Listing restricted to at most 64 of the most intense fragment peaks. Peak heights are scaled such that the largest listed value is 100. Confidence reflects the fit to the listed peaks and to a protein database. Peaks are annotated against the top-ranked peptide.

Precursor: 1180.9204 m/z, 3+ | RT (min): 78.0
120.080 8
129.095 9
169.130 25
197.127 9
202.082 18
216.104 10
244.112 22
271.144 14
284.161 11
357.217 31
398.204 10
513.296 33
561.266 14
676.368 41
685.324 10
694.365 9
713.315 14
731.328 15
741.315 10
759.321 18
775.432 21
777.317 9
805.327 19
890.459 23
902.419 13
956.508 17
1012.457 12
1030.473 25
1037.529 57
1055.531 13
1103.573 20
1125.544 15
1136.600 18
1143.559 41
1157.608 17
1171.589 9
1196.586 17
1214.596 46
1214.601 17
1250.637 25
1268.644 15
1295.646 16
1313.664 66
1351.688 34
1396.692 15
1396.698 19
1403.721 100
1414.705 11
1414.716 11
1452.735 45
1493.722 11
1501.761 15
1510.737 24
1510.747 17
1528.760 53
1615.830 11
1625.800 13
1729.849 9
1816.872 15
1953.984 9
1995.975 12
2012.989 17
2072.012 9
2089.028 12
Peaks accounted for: no assignments
Possible sequences: no reliable match
Precursor neutral mass: 3539.739 Da

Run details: Digestion: trypsin.